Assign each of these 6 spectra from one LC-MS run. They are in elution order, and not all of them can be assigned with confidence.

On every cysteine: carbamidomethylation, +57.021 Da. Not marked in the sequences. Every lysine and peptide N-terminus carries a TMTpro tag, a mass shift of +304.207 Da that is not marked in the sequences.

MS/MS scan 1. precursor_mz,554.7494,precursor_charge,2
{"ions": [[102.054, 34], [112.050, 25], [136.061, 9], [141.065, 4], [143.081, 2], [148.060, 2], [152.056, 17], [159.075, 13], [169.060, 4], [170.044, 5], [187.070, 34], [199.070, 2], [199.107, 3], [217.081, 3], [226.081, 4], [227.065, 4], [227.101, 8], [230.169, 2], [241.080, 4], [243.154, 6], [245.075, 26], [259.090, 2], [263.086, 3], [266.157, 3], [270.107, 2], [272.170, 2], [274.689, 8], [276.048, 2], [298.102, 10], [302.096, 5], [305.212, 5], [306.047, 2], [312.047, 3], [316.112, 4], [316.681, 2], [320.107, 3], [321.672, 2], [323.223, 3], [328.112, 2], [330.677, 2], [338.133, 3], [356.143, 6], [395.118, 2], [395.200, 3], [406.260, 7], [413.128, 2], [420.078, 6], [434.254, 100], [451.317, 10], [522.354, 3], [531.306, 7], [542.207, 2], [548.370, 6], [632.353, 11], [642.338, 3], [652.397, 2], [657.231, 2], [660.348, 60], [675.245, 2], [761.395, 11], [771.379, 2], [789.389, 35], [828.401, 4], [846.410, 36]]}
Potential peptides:
1. EPEEGED, probability 95%
Cleavages seen: 5 of 6
Ions assigned: 263.086 (y2); 320.107 (y3); 675.245 (y6); 434.254 (b1); 531.306 (b2); 660.348 (b3); 789.389 (b4); 846.410 (b5); 245.075 (y2-H2O); 302.096 (y3-H2O); 657.231 (y6-H2O); 642.338 (b3-H2O); 771.379 (b4-H2O); 828.401 (b5-H2O); 406.260 (a1); 632.353 (a3); 761.395 (a4); 159.075 (internal-EG-CO); 169.060 (internal-EG-H2O); 187.070 (internal-EG); 199.107 (internal-PE-CO); 227.101 (internal-PE); 241.080 (internal-EE-H2O); 259.090 (internal-EE); 298.102 (internal-EEG-H2O); 316.112 (internal-EEG); 338.133 (internal-PEE-H2O); 356.143 (internal-PEE); 542.207 (internal-PEEGE); 102.054 (imm(E)); 305.212 (cleaved tag)

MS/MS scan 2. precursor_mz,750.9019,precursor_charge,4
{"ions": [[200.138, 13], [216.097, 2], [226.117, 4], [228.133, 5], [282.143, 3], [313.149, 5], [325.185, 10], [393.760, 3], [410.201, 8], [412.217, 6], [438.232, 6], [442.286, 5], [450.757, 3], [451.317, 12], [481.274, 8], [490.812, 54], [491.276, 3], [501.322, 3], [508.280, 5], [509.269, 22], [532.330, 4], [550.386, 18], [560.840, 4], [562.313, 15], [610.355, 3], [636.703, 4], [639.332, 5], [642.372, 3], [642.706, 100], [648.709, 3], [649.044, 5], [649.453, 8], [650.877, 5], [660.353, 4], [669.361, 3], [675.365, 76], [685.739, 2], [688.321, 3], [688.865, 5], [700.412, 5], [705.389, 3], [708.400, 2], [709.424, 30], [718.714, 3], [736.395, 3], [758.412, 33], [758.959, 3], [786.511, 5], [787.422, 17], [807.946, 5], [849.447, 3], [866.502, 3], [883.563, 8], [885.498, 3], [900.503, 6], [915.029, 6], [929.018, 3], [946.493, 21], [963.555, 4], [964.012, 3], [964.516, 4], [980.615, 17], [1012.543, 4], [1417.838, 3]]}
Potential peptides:
1. ADAPQIQSSTSLVTS[Phospho]EPVTRPK, probability 50%
2. ADAPQIQSSTSLVT[Phospho]SEPVTRPK, probability 25%
3. none of these, probability 25%
Ions assigned for the first candidate: 451.317 (y1); 501.322 (y6^2); 491.276 (b2); 562.313 (b3); 787.422 (b5); 900.503 (b6); 650.877 (y9-H3PO4^2); 700.412 (y10-H3PO4^2)

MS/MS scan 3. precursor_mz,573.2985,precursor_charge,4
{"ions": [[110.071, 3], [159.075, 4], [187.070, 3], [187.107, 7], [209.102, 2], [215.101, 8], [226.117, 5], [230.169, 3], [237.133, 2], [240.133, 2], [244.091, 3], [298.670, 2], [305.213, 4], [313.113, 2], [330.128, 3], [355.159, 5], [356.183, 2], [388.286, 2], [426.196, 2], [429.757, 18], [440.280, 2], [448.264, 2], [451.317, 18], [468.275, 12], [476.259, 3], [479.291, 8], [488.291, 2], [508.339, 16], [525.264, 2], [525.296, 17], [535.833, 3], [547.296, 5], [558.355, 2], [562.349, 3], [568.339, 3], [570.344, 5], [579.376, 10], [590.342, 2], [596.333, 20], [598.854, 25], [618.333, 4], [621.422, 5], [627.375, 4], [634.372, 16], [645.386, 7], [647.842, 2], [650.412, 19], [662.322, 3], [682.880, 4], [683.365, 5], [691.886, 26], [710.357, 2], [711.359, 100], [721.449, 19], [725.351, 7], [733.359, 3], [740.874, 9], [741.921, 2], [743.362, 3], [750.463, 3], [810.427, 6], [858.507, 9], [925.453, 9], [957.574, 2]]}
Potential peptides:
1. YGADVDAGS[Phospho]IVHAAQK, probability 99%
Cleavages seen: 14 of 15
Ions assigned: 451.317 (y1); 579.376 (y2); 650.412 (y3); 721.449 (y4); 858.507 (y5); 429.757 (y5^2); 957.574 (y6); 479.291 (y6^2); 535.833 (y7^2); 647.842 (y9^2); 683.365 (y10^2); 740.874 (y11^2); 468.275 (b1); 525.296 (b2); 596.333 (b3); 711.359 (b4); 810.427 (b5); 925.453 (b6); 562.349 (y2-NH3); 570.344 (y8-H3PO4^2); 598.854 (y9-H3PO4^2); 634.372 (y10-H3PO4^2); 691.886 (y11-H3PO4^2); 440.280 (a1); 568.339 (a3); 159.075 (internal-AD-CO); 187.070 (internal-AD); 187.107 (internal-DV-CO); 209.102 (internal-HA); 215.101 (internal-DV); 237.133 (internal-VH); 244.091 (internal-GAD); 330.128 (internal-DVD); 110.071 (imm(H)); 305.213 (cleaved tag)

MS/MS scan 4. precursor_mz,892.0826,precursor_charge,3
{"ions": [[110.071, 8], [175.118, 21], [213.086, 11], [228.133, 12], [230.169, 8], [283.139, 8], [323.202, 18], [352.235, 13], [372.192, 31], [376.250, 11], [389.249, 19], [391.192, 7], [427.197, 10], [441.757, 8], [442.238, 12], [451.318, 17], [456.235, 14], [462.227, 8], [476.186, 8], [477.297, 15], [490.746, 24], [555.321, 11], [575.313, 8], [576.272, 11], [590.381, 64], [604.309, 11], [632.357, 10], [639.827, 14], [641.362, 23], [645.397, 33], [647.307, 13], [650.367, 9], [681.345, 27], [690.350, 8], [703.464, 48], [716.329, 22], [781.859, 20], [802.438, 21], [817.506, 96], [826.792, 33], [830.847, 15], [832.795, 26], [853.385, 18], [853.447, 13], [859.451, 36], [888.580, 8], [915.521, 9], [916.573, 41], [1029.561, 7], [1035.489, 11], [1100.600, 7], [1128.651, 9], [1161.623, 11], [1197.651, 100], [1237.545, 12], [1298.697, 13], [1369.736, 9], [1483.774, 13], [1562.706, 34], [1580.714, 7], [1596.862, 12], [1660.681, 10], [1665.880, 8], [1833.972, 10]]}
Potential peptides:
1. ATLLNVPDLSDS[Phospho]IHS[Phospho]ANASER, probability 75%
2. ATLLNVPDLS[Phospho]DSIHS[Phospho]ANASER, probability 20%
Ions assigned for the first candidate: 175.118 (y1); 391.192 (y3); 462.227 (y4); 576.272 (y5); 647.307 (y6); 476.186 (y8^2); 376.250 (b1); 477.297 (b2); 590.381 (b3); 703.464 (b4); 817.506 (b5); 916.573 (b6); 1128.651 (b8); 716.329 (y7-H3PO4); 853.385 (y8-H3PO4); 427.197 (y8-H3PO4^2); 1660.681 (y15-H3PO4); 830.847 (y15-H3PO4^2); 888.580 (a6); 110.071 (imm(H))

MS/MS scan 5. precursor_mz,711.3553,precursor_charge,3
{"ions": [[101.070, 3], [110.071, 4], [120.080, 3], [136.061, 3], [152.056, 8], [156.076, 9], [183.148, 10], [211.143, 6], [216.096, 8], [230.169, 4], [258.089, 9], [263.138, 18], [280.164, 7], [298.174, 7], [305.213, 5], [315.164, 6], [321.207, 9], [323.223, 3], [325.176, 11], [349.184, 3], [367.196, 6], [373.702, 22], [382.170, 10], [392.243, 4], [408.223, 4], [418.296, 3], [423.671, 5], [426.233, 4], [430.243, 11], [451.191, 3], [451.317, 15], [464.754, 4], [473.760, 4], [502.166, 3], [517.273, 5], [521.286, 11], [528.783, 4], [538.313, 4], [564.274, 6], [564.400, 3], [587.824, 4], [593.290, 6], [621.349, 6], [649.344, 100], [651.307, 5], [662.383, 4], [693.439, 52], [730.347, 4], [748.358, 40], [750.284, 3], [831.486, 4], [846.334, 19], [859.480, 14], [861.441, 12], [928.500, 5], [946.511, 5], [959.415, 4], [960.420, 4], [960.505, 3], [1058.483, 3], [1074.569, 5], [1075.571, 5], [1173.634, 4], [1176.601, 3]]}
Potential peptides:
1. SEQPLSQVLPSLS[Phospho]PEH, probability 95%
Cleavages seen: 10 of 15
Ions assigned: 156.076 (y1); 382.170 (y3); 846.334 (y7); 423.671 (y7^2); 959.415 (y8); 1058.483 (y9); 392.243 (b1); 521.286 (b2); 649.344 (b3); 859.480 (b5); 946.511 (b6); 1074.569 (b7); 1173.634 (b8); 451.191 (y4-H3PO4); 564.274 (y5-H3PO4); 651.307 (y6-H3PO4); 748.358 (y7-H3PO4); 861.441 (y8-H3PO4); 960.505 (y9-H3PO4); 928.500 (b6-H2O); 621.349 (a3); 831.486 (a5); 183.148 (internal-PL-CO); 211.143 (internal-PL); 216.096 (internal-SQ); 280.164 (internal-PLS-H2O); 298.174 (internal-PLS); 315.164 (internal-SQV); 426.233 (internal-QPLS); 101.070 (imm(Q)); 110.071 (imm(H)); 305.213 (cleaved tag); 960.420 (y8+i); 1075.571 (b7+i)

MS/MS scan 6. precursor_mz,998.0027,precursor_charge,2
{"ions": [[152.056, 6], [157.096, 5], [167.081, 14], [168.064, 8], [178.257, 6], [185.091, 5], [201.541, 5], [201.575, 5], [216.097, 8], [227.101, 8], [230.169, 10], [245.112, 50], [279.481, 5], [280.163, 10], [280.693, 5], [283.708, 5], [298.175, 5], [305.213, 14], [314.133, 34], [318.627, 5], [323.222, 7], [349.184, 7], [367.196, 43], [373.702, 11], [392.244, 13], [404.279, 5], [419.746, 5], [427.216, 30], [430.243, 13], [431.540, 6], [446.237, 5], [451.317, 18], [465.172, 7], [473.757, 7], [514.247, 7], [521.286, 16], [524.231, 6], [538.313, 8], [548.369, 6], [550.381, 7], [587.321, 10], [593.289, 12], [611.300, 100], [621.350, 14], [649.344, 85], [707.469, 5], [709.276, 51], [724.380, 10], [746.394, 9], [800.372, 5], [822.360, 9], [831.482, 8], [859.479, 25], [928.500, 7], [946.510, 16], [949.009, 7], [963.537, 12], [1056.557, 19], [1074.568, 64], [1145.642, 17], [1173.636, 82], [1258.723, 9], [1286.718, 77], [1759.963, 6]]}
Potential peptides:
1. SEQPLSQVLPSLS[Phospho]PE, probability 98%
Cleavages seen: 10 of 14
Ions assigned: 245.112 (y2); 709.276 (y6); 822.360 (y7); 392.244 (b1); 521.286 (b2); 649.344 (b3); 746.394 (b4); 859.479 (b5); 946.510 (b6); 1074.568 (b7); 1173.636 (b8); 1286.718 (b9); 227.101 (y2-H2O); 314.133 (y3-H3PO4); 427.216 (y4-H3PO4); 514.247 (y5-H3PO4); 611.300 (y6-H3PO4); 724.380 (y7-H3PO4); 928.500 (b6-H2O); 1056.557 (b7-H2O); 621.350 (a3); 831.482 (a5); 1145.642 (a8); 1258.723 (a9); 949.009 (precursor-H3PO4^2); 157.096 (internal-PS-CO); 167.081 (internal-PS-H2O); 185.091 (internal-PS); 216.097 (internal-SQ); 280.163 (internal-PLS-H2O); 298.175 (internal-PLS); 465.172 (internal-PSLS[Phospho]); 305.213 (cleaved tag)

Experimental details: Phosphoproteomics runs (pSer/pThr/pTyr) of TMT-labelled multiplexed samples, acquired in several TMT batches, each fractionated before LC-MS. Sample details: fraction: 1. The protease used was trypsin. The data were collected using HCD fragmentation.